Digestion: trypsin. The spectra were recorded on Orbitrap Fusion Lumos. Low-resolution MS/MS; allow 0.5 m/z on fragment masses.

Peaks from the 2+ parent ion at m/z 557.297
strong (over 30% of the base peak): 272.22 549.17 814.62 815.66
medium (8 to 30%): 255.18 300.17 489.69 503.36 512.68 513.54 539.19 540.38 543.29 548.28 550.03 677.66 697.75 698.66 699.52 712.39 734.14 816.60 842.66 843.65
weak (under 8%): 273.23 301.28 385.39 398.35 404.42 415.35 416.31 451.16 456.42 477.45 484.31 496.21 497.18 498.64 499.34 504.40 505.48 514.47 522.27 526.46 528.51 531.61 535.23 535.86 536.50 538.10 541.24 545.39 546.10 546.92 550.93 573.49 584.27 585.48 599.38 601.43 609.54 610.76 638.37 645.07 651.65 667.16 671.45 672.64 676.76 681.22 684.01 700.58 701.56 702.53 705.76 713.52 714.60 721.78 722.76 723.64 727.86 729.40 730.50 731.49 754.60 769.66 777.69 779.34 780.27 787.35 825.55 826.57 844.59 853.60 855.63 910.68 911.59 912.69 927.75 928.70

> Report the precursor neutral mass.
1112.579 Da, found by subtracting 1.00728 from the m/z and multiplying the difference by 2.

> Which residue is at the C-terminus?
Arginine, i.e. R.

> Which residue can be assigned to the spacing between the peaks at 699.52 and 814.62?
The gap comes to 115.10. The residue that fits is aspartate (D), residue mass 115.03.

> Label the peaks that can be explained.
385.39 y3 +IPR; 699.52 y5 +WQ; 814.62 y6 +D; 300.17 b2 +WL; 415.35 b3 +D; 601.43 b4 +W; 729.40 b5 +Q; 842.66 b6 +I; 255.18 y2-NH3; 712.39 b5-NH3; 825.55 b6-NH3; 272.22 y2 or a2; 548.28 precursor-H2O 2+; 700.58 y5 iso1; 815.66 y6 iso1; 826.57 b6-NH3 iso1

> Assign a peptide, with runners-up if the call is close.
WLDWQIPR [0.99]

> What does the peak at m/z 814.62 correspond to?
The annotation at m/z 814.62 is y6, which stands for the last 6 residues (DWQIPR), charge 1+.